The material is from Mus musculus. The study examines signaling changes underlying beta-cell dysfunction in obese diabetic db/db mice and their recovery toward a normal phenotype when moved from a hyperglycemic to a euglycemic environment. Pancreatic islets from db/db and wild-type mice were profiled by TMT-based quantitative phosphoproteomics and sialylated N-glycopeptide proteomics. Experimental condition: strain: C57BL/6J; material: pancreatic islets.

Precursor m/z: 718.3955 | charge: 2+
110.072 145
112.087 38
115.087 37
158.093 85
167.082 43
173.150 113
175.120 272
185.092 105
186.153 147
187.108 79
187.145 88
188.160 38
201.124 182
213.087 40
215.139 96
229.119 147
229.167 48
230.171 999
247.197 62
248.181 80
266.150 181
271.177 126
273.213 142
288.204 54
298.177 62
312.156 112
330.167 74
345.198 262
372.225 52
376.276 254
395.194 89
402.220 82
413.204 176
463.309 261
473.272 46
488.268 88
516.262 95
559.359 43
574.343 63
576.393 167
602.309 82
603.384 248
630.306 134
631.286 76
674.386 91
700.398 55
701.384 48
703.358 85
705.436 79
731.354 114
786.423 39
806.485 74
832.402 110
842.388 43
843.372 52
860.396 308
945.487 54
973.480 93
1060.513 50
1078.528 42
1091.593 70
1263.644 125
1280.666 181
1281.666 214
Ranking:
#1 [+229.1629]-DGNNTQ[+0.9840]LSK[+229.1629] (prob. 99%)
PTMs: a TMT 6/10/11-plex tag on the N-terminus, deamidation on Q6 and a TMT 6/10/11-plex tag on K9
Chemical formula: C54[13C]8H104N14[15N]2O22
Explained intensity: 48%
Order taken from the database: none
Ions assigned: y1 (376.276) | y2 (463.309) | y3 (576.393) | y4 (705.436) | y5 (806.485) | y8 (1091.593) | b1 (345.198) | b2 (402.220) | b3 (516.262) | b4 (630.306) | b5 (731.354) | b6 (860.396) | b7 (973.480) | b8 (1060.513) | b6-H2O (842.388) | b6-NH3 (843.372) | a3 (488.268) | a4 (602.309) | a5 (703.358) | a6 (832.402) | a7 (945.487) | internal Q[+0.9840]LS-H2O (312.156) | internal Q[+0.9840]LS (330.167) | whole tag (230.171)